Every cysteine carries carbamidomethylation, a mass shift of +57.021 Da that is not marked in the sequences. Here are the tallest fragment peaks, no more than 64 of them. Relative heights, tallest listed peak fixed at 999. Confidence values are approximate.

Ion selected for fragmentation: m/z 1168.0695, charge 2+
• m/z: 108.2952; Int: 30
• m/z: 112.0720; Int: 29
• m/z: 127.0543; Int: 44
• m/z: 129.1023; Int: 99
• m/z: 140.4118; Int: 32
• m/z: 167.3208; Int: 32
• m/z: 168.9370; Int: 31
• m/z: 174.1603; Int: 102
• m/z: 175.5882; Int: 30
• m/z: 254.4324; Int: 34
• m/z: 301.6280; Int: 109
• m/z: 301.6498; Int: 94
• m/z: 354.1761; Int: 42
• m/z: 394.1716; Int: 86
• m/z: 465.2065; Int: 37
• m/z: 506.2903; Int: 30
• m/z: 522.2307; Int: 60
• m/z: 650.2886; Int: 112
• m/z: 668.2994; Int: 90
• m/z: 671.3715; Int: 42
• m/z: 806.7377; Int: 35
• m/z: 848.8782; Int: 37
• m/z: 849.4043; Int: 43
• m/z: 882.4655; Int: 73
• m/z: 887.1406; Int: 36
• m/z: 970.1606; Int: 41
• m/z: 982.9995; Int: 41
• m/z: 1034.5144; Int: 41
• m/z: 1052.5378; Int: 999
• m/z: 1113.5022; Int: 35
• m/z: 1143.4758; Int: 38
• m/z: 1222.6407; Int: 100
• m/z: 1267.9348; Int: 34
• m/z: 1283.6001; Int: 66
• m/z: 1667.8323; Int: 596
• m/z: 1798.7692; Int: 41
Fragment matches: 671.3715 -> y7, 882.4655 -> y10, 1052.5378 -> y12, 1222.6407 -> y14, 1667.8323 -> y18, 668.2994 -> b8, 1113.5022 -> b12, 1283.6001 -> b14, 129.1023 -> y1-H2O, 522.2307 -> b6-H2O, 650.2886 -> b8-H2O, 354.1761 -> internal-QGPA
Interpretation: GEQGPAGAP(ox)GFQGLP(ox)GPGGPAGELGK
How sure: 0.35
Lower-ranked matches: none of these 0.65

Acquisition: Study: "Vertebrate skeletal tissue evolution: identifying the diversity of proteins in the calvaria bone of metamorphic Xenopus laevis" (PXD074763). Sample species: Xenopus laevis. The study characterises the protein composition of calvaria (frontoparietal) bone from metamorphic Xenopus laevis tadpoles, to compare variation between sister proteins produced by gene duplication. Bone matrix proteins were extracted sequentially with guanidine (E1) and then EDTA (E2) and analysed by shotgun proteomics. Digestion was done with trypsin. Data were collected on Q Exactive HF-X. Note that fragments of known charge are reported as if singly charged.